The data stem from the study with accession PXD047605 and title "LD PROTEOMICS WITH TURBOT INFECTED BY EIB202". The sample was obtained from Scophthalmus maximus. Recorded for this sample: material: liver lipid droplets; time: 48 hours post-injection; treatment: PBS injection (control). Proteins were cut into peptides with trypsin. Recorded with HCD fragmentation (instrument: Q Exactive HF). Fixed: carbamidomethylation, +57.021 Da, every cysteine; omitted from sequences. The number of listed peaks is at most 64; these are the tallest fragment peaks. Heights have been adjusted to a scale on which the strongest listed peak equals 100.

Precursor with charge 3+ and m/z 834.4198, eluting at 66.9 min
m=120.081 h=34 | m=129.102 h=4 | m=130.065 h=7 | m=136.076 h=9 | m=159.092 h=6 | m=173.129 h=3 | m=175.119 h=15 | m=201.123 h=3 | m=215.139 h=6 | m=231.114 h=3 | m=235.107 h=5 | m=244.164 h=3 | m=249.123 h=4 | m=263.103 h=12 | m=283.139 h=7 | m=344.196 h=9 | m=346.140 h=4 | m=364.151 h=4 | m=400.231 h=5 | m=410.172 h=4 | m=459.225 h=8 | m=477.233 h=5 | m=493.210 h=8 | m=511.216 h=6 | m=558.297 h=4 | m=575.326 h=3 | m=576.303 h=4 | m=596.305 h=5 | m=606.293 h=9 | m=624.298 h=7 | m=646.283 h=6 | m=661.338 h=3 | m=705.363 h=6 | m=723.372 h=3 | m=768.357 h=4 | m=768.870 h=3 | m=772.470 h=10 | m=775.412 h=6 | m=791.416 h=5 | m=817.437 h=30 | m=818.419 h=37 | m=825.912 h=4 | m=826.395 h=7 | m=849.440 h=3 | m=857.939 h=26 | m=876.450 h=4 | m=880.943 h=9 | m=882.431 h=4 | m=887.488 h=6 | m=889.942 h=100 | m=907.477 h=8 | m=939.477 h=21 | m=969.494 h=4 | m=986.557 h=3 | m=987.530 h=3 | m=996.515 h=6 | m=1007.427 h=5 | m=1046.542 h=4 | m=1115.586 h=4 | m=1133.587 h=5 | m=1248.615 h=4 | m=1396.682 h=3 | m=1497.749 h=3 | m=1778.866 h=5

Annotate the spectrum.
mz,ion
244.164,y2 +PK
772.470,y7
887.488,y8 +D
986.557,y9 +V
1133.587,y10 +M[+15.9949]
1248.615,y11 +D
1778.866,y16
889.942,y16 2+
939.477,y17 2+ +V
1046.542,y19 2+ +TL
263.103,b2 +FD
410.172,b3 +F
511.216,b4 +T
624.298,b5 +L
723.372,b6 +V
129.102,y1-H2O
1115.586,y10-H2O
558.297,y10-H2O 2+
857.939,y16-CH4SO 2+
880.943,y16-H2O 2+
907.477,y17-CH4SO 2+
493.210,b4-H2O
606.293,b5-H2O
705.363,b6-H2O
235.107,a2
596.305,a5
215.139,internal TL
231.114,internal FT-H2O
249.123,internal FT
283.139,internal PGQ
346.140,internal DFT-H2O
364.151,internal DFT
477.233,internal DFTL
646.283,internal PGQTFD
120.081,Imm-F

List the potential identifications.
FDFTLVPGQTFDM[+15.9949]VDTGTLRPK (prob. 0.99)

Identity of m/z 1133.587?
m/z 1133.587 = y10; the last 10 residues (MVDTGTLRPK), charge 1+.